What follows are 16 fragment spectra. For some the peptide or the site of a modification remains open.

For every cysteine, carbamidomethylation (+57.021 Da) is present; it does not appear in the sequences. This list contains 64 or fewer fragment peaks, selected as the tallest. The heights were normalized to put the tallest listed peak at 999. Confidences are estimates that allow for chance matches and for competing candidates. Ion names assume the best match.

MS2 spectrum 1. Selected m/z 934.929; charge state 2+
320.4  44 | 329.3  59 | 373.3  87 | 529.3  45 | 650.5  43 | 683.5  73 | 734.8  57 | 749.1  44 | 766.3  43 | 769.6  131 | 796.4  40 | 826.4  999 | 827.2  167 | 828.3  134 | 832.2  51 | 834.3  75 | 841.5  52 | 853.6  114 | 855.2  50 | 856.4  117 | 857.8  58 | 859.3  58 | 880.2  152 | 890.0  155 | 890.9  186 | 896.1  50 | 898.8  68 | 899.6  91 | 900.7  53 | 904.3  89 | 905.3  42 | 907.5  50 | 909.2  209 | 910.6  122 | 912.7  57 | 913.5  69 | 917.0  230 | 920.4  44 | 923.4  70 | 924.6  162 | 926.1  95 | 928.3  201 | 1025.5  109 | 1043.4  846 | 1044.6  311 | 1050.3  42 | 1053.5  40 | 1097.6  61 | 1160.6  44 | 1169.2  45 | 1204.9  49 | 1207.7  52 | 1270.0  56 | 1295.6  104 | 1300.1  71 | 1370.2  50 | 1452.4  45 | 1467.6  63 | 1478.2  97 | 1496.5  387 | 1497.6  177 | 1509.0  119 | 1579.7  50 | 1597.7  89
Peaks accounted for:
826.4 y8
734.8 y14++
928.3 b8
1043.4 b9 +D
1496.5 b14
1597.7 b15 +T
923.4 y9-H2O
1025.5 b9-H2O
1579.7 b15-H2O
529.3 a5
373.3 a3 or y3
926.1 parent-H2O++
827.2 y8 isotope
1497.6 b14 isotope
Matches:
- LTWGVSFDDGPSPDTPR and a sodium ion in place of a proton (+21.982 Da), position not fixed by the fragments (0.40)
- something unlisted (0.60)

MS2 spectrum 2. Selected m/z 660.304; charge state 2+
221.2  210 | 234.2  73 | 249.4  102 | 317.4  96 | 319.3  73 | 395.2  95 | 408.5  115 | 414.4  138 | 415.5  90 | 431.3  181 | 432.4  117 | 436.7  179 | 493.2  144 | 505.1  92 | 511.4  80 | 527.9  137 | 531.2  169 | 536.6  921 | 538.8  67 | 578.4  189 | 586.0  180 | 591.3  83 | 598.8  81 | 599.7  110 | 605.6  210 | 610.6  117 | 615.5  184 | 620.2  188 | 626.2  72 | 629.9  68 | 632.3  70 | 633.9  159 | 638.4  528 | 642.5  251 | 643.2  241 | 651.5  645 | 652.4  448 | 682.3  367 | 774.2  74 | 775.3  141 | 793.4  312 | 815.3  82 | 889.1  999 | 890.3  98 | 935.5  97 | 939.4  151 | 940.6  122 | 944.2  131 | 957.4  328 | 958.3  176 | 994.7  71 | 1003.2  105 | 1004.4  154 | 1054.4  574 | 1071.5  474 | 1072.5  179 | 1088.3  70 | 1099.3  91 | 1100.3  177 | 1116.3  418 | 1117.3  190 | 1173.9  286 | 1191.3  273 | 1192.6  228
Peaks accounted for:
317.4 y3 +LGK
431.3 y4 +N
682.3 y6 +ND(+21.98)
957.4 y8 +FQ
1071.5 y9 +N
536.6 y9++
249.4 b2 +TF
638.4 b5 +NFQ
1003.2 b8 +ND(+21.98)N
1116.3 b9 +L
939.4 y8-H2O
493.2 b4-NH3
620.2 b5-H2O
221.2 a2
651.5 parent-H2O++
958.3 y8 isotope
1072.5 y9 isotope
1117.3 b9 isotope
Matches:
- TFNFQNDNLGK, carrying a sodium ion in place of a proton (+21.982 Da) at an undetermined site (0.90)
Species: Serendipita vermifera

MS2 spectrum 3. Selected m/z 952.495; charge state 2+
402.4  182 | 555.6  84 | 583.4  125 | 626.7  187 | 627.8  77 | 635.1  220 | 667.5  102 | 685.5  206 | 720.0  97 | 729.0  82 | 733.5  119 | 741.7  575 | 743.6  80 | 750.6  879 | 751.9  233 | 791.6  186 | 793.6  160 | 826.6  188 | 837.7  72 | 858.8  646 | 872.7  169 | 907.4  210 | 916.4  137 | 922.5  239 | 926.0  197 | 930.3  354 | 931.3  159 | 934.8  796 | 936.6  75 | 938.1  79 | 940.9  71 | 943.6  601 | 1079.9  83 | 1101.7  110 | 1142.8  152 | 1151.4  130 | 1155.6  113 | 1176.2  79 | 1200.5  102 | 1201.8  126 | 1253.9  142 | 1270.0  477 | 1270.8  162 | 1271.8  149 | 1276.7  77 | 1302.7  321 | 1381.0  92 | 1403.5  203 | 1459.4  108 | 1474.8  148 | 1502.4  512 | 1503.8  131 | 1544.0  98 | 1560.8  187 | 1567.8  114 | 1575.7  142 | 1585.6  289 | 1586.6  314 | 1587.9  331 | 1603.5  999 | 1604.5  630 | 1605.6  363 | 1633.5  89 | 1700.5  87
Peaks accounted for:
1101.7 y10
750.6 y14++
858.8 y16++ +TD
635.1 b6
1302.7 b12
1403.5 b13 +T
1502.4 b14 +V
751.9 b14++
1603.5 b15 +T
1700.5 b16 +P
1585.6 b15-H2O
1586.6 b15-NH3
1575.7 a15
1155.6 b11 or y11-NH3
943.6 parent-H2O++
1604.5 b15 isotope
Matches:
- TSTDTQ(+0.98)PARPVFTVTPGK (0.95)
Modified residues: deamidation on Q6
Calculated mass: 1902.9687 Da
Explained intensity: 43%
Bond coverage: 9 of 17
Species: Serendipita vermifera

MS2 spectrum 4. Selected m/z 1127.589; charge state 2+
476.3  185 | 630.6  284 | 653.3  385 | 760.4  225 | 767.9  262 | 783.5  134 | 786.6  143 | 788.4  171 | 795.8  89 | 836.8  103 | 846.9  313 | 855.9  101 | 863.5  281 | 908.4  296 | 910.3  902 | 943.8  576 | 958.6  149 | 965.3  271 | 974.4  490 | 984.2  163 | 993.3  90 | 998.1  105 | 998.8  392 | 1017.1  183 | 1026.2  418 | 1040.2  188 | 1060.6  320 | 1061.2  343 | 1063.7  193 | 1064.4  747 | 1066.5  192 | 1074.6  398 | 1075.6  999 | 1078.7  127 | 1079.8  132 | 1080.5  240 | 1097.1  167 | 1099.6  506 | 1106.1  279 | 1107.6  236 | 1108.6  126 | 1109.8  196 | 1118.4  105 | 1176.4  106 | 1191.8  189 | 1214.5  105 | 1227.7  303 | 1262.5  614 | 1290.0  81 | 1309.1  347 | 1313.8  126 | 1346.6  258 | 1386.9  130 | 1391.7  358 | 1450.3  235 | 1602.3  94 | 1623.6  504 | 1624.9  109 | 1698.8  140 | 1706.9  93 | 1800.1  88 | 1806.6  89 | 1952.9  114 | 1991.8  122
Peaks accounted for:
653.3 y6
863.5 y8 +PI
1176.4 y11 +IAE
1346.6 y13 +GI
908.4 b8
965.3 b9 +G
1191.8 b11 +II
1262.5 b12 +A
1391.7 b13 +E
1698.8 b16 +PIP
974.4 y9-H2O
1060.6 b10-H2O
1118.4 parent-H2O++
Matches:
- VHLVMQSIGIIAEPIPEAEVS plus a sodium ion in place of a proton (+21.982 Da), site not determined (0.90)
Species: Serendipita vermifera

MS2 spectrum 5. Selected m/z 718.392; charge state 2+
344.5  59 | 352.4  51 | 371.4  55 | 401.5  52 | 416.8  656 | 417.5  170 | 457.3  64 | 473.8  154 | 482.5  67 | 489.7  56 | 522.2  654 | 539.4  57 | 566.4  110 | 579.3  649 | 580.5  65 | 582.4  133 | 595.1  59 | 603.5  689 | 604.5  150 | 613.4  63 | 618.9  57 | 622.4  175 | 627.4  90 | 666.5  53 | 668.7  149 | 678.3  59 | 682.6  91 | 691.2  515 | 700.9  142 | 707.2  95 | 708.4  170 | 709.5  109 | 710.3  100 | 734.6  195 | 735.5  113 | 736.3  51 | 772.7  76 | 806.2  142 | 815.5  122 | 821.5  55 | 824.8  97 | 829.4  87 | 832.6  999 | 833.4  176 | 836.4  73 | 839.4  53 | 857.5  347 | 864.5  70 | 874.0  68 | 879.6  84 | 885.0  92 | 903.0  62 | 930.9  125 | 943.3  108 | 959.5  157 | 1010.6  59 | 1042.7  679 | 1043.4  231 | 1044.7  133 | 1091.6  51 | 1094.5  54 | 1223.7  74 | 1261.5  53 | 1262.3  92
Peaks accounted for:
482.5 y4
579.3 y5 +P
678.3 y6 +V
832.6 y8 +PG
416.8 y8++
1042.7 y10 +PL
522.2 y10++
603.5 y11++ +Y
857.5 b8
1091.6 b10 +PH
1261.5 b12 +AV
815.5 y8-NH3
839.4 b8-H2O
833.4 y8 isotope
Matches:
- TEYPLPGVPHAVR (0.99)
Modified residues: none
Calculated mass: 1434.7619 Da
Explained intensity: 50%
Bond coverage: 8 of 12
Species: Serendipita vermifera

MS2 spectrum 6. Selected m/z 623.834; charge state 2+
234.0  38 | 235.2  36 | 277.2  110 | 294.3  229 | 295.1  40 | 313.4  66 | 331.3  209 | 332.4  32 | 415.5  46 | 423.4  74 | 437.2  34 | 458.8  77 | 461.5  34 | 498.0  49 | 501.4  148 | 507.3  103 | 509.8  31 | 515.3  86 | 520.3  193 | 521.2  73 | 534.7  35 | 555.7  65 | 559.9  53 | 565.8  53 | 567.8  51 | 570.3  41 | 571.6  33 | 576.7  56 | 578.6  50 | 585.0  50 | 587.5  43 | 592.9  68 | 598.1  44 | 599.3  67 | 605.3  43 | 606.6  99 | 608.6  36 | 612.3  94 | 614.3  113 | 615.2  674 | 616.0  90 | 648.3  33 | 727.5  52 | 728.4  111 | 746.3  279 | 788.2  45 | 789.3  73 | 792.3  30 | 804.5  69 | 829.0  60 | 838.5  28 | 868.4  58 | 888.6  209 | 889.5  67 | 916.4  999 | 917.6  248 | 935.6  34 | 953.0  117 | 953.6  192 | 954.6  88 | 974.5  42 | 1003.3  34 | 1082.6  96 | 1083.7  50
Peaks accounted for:
331.3 y3 +PSK
501.4 y5 +GL
727.5 y7 +PQ(+0.98)
953.6 y9 +PE
294.3 b2 +HR
520.3 b4 +PE
746.3 b6 +PQ(+0.98)
916.4 b8 +GL
507.3 b9++ +P
612.3 y6-H2O
838.5 y8-H2O
935.6 y9-H2O
277.2 b2-NH3
599.3 b5-H2O
728.4 b6-H2O
1082.6 b10-H2O
888.6 a8
615.2 parent-H2O++
521.2 b4 isotope
954.6 y9 isotope
1083.7 b10-H2O isotope
Matches:
- HRPEPQ(+0.98)GLPSK (0.98)
Modified residues: deamidation on Q6
Calculated mass: 1245.6466 Da
Explained intensity: 61%
Bond coverage: 5 of 10
Species: Serendipita vermifera

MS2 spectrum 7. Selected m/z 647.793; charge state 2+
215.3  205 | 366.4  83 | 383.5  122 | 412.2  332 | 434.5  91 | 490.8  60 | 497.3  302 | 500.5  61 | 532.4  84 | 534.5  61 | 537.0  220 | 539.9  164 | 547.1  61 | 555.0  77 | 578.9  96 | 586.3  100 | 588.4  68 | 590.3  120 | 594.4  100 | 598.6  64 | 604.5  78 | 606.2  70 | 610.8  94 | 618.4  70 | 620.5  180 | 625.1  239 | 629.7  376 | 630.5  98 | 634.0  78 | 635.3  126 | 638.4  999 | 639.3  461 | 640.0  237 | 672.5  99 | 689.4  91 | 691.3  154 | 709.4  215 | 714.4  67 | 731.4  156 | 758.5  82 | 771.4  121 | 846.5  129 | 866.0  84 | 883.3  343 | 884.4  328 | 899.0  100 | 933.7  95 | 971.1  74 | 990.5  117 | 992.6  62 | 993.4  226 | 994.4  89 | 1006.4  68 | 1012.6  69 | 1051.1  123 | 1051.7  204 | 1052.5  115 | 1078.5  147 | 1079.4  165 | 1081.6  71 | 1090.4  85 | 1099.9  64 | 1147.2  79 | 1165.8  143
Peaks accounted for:
412.2 y4
638.4 y6 +PE
709.4 y7 +A
846.5 y8 +D(+21.98)
993.4 y9 +F
497.3 y9++
555.0 y10++ +D
586.3 b4
883.3 b7 +APE
691.3 y7-H2O
994.4 y9 isotope
Matches:
- WDFDAPEPAPK and a sodium ion in place of a proton (+21.982 Da), position not fixed by the fragments (0.90)
Species: Serendipita vermifera

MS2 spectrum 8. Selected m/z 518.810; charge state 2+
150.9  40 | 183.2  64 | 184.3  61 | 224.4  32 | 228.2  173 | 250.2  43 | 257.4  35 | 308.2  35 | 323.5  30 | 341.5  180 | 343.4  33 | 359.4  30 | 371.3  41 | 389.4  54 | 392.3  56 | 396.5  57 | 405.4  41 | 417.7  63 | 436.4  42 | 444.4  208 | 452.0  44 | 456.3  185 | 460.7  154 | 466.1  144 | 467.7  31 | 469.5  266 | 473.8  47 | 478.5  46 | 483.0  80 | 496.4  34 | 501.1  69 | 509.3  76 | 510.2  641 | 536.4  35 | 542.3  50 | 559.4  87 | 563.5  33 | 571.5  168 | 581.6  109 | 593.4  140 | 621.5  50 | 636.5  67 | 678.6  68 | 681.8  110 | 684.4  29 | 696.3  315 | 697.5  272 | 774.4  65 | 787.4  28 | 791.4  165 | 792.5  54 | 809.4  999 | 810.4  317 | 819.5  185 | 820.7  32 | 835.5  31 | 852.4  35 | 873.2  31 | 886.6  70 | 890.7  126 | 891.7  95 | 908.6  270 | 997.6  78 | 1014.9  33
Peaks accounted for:
444.4 y4
581.6 y5 +D(+21.98)
696.3 y6 +D
809.4 y7 +I
469.5 y8++ +K
228.2 b2 +VK
341.5 b3 +I
456.3 b4 +D
593.4 b5 +D(+21.98)
819.5 b7 +LI
890.7 b8 +A
563.5 y5-H2O
791.4 y7-H2O or a7
510.2 parent-H2O++
810.4 y7 isotope
Matches:
- VKIDDLIAK and a sodium ion in place of a proton (+21.982 Da), position not fixed by the fragments (0.90)
Species: Serendipita vermifera

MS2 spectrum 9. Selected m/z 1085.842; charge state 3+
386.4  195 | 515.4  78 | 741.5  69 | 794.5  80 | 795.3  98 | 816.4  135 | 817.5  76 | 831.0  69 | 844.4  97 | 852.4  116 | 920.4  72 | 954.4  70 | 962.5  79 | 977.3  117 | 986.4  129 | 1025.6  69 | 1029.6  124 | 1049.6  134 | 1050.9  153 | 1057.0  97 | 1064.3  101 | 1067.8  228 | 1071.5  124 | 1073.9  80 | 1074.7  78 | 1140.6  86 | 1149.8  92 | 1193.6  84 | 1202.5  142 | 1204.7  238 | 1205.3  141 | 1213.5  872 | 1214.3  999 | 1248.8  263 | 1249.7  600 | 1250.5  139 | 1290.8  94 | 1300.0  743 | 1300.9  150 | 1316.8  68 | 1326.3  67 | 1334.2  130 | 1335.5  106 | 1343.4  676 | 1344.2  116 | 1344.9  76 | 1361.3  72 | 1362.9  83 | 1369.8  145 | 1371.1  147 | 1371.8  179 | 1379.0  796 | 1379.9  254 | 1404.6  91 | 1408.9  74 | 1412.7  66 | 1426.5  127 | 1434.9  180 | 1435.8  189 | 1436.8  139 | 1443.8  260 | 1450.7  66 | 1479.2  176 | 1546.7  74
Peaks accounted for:
386.4 y4
515.4 y5 +E
816.4 y8 +TAE
1404.6 y13
1546.7 y15 +AA
954.4 y19++
1029.6 y20++ +E(+21.98)
1213.5 y24++
1300.0 y26++ +TA
1343.4 y27++ +S
1379.0 y28++ +A
962.5 y29+++ +E
986.4 y30+++ +A
977.3 b21++
1371.1 b28++
1435.8 b29++ +E
1204.7 y24-H2O++
1290.8 y26-H2O++
1334.2 y27-H2O++
1369.8 y28-H2O++
741.5 b8-H2O
817.5 y8 isotope
Matches:
- VAEAEASTAPAAEEASTTAATEETKTAEEPAAK plus a sodium ion in place of a proton (+21.982 Da), site not determined (0.40)
- something unlisted (0.60)

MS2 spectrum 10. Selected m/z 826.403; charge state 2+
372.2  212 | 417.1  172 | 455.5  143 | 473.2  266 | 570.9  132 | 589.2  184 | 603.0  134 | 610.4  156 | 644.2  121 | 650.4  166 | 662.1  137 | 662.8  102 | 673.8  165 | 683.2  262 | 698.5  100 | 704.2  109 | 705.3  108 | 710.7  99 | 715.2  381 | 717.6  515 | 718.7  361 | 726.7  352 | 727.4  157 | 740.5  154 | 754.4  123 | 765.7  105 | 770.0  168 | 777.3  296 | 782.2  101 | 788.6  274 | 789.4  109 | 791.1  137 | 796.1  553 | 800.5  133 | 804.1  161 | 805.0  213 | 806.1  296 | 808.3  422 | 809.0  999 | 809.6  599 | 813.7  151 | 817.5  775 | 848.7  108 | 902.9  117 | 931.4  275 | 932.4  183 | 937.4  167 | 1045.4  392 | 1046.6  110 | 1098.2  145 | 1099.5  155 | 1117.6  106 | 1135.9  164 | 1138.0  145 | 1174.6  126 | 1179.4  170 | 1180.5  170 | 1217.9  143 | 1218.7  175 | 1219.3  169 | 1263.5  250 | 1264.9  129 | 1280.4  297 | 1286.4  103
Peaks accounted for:
372.2 y3 +PQK
473.2 y4 +T
715.2 y7 +GAN
931.4 y9 +TN(+0.98)
1045.4 y10 +N
726.7 y14++
937.4 b9
1179.4 b12 +GAN
1280.4 b13 +T
1099.5 y11-NH3
417.1 b4-H2O
589.2 b6-H2O
704.2 b7-NH3
1263.5 b13-NH3
817.5 parent-H2O++
932.4 y9 isotope
Matches:
- SLSFTANTN(+0.98)GANTPQK (0.95)
Modified residues: deamidation on N9
Calculated mass: 1650.7849 Da
Explained intensity: 31%
Bond coverage: 6 of 15
Species: Serendipita vermifera

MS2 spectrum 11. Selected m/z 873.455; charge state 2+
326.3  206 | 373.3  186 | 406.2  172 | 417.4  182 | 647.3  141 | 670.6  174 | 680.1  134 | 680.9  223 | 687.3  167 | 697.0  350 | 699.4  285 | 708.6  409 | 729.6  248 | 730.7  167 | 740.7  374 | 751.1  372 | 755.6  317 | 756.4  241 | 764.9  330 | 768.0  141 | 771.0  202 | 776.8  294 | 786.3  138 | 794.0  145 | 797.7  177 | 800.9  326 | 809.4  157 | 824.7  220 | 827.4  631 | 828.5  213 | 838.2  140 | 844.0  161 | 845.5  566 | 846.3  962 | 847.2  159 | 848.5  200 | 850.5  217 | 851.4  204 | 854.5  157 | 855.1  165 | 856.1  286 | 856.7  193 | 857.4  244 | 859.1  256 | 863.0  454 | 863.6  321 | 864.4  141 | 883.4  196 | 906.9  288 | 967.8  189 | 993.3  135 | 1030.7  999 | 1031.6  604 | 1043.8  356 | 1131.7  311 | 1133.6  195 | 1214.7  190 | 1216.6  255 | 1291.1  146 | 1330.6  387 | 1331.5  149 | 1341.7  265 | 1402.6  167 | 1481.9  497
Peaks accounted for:
406.2 y4
729.6 y7 +PLL
786.3 y8 +G
883.4 y9 +P
1030.7 y10 +F
1216.6 y12 +GQ(+0.98)
1330.6 y13 +N
751.1 y15++ +VA
699.4 b8-NH3
846.3 b9-NH3
847.2 b9-NH3 isotope
1031.6 y10 isotope
1331.5 y13 isotope
Matches:
- SASVANGQ(+0.98)FPGPLLSATK (0.70)
- SASVAN(+0.98)GQFPGPLLSATK (0.25)
The peaks do not settle the modification site.
Species: Serendipita vermifera

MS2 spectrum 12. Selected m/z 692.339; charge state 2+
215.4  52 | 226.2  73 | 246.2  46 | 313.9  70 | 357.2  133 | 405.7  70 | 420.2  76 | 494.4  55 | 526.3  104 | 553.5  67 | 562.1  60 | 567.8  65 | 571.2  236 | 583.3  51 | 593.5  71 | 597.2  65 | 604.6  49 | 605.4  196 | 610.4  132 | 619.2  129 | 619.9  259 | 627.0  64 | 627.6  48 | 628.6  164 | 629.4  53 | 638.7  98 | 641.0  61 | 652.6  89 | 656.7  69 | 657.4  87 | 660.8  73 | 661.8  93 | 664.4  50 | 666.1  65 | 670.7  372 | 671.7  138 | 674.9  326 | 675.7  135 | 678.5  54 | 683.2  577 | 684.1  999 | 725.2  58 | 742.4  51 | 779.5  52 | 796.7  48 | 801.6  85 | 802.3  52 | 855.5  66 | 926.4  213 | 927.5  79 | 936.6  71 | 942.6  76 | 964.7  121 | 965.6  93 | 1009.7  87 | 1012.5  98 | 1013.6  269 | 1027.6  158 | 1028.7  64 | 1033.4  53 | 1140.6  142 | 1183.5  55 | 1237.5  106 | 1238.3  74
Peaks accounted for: none
Matches: no peptide assigned

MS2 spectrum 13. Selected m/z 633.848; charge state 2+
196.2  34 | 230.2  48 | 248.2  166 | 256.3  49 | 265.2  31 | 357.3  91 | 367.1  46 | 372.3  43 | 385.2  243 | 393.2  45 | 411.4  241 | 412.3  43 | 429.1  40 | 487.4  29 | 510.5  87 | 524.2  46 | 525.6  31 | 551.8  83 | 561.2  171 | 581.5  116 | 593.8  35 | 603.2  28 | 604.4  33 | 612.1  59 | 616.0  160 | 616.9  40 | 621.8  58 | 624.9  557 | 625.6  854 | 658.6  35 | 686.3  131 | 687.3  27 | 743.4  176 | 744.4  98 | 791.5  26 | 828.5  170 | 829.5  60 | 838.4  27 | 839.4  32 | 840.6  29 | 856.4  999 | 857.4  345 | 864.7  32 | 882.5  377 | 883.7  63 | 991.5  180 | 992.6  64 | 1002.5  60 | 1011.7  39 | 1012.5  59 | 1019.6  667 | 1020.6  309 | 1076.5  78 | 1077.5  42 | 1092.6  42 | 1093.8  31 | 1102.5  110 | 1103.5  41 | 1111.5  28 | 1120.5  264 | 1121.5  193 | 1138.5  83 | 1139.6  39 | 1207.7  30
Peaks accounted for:
248.2 y2 +TK
411.4 y3 +Y
524.2 y4 +L
581.5 y5 +G
882.5 y8 +GPF
1011.7 y9 +E
256.3 b2 +RV
385.2 b3 +E
686.3 b6 +GPF
743.4 b7 +G
856.4 b8 +L
1019.6 b9 +Y
510.5 b9++
1120.5 b10 +T
230.2 y2-H2O
393.2 y3-H2O
367.1 b3-H2O
838.4 b8-H2O
839.4 b8-NH3
1002.5 b9-NH3
1102.5 b10-H2O
357.3 a3
828.5 a8
991.5 a9
624.9 parent-H2O++
412.3 y3 isotope
687.3 b6 isotope
744.4 b7 isotope
857.4 b8 isotope
883.7 y8 isotope
1020.6 b9 isotope
1121.5 b10 isotope
Matches:
- RVEGPFGLYTK (0.99)
Modified residues: none
Calculated mass: 1265.6768 Da
Explained intensity: 71%
Bond coverage: 7 of 10
Species: Serendipita vermifera

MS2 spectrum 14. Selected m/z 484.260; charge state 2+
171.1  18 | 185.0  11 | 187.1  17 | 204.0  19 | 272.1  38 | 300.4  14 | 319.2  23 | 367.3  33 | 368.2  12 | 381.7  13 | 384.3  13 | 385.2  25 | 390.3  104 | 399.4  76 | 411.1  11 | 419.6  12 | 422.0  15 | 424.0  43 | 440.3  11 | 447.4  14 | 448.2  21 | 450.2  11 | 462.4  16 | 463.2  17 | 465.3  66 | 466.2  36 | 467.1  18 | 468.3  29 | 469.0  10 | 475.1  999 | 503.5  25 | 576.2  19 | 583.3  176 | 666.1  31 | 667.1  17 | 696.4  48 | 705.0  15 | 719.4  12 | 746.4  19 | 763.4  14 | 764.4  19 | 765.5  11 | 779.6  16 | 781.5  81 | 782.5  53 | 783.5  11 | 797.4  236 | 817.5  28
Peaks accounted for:
319.2 y3 +N(+0.98)GK
583.3 y5 +TY
696.4 y6 +I
797.4 y7 +T
399.4 y7++
272.1 b3 +GIT
385.2 b4 +I
465.3 y4-NH3
390.3 y7-H2O++
367.3 b4-H2O
468.3 b5-H2O
475.1 parent-H2O++
Matches:
- GITITYN(+0.98)GK (0.98)
Modified residues: deamidation on N7
Calculated mass: 966.5022 Da
Explained intensity: 72%
Bond coverage: 4 of 8
Species: Serendipita vermifera

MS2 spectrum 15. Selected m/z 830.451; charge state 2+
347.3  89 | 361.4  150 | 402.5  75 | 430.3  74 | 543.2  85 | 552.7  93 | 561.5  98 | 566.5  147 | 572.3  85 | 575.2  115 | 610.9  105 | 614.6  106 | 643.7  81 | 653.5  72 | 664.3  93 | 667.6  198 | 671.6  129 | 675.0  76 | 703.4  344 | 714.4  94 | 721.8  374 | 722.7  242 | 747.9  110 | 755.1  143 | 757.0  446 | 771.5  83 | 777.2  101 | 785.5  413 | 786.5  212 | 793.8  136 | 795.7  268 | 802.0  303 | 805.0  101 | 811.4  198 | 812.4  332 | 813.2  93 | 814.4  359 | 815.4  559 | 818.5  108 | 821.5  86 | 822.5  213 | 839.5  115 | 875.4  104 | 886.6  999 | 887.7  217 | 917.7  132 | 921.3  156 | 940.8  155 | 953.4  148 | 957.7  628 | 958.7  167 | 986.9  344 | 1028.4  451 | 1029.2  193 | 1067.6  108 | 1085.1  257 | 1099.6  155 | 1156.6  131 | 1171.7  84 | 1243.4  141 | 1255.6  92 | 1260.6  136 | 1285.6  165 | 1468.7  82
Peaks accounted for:
361.4 y2 +WR
575.2 y4 +TI
785.5 y6 +PI
886.6 y7 +T
957.7 y8 +A
1028.4 y9 +A
1099.6 y10 +A
1156.6 y11 +G
1285.6 y12 +Q(+0.98)
643.7 y12++
757.0 y15++ +GGL
561.5 b6
703.4 b8 +AA
875.4 b10 +AT
543.2 b6-H2O
1067.6 b12-H2O
1468.7 b15-NH3
347.3 a4
821.5 parent-H2O++
786.5 y6 isotope
887.7 y7 isotope
958.7 y8 isotope
1029.2 y9 isotope
Matches:
- FGGLQ(+0.98)GAAATPITIWR (0.99)
Modified residues: deamidation on Q5
Calculated mass: 1658.8780 Da
Explained intensity: 45%
Bond coverage: 10 of 15
Species: Serendipita vermifera

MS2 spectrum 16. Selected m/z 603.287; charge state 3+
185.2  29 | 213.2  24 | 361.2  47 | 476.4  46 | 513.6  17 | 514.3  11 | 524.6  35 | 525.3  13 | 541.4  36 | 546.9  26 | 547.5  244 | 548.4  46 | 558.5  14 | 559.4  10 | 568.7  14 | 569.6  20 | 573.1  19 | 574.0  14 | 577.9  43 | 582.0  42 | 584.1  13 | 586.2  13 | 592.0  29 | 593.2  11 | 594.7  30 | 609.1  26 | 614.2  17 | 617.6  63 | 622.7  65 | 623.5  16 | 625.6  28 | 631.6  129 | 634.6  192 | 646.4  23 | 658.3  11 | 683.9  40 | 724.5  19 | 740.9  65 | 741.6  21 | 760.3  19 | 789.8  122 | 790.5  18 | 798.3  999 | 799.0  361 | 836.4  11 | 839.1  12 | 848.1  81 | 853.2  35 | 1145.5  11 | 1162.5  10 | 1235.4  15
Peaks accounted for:
361.2 y3 +GER
476.4 y4 +D
547.5 y5 +A
646.4 y6 +V
577.9 y10++
634.6 y11++ +L
683.9 y12++ +V
740.9 y13++ +N
798.3 y14++ +D
848.1 y15++ +V
213.2 b2 +LV
541.4 b5 +DNV
582.0 b10++
631.6 b11++ +V
625.6 y11-H2O++
185.2 a2
789.8 y14-H2O++ or y14-NH3++
548.4 y5 isotope
Matches:
- LVDNVLQEDNVADGER plus a sodium ion in place of a proton (+21.982 Da), site not determined (0.90)
Species: Serendipita vermifera

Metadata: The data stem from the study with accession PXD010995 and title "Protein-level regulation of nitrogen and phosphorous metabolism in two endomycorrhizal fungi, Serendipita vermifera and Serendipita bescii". Sampled organism(s): Serendipita vermifera MAFF 305830. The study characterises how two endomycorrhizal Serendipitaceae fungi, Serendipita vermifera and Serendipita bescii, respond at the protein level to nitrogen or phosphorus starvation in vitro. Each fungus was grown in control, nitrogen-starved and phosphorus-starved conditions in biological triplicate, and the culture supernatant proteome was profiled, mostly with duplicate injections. The proteins underwent trypsin digestion. The fragment scans are low resolution (about ±0.5 m/z).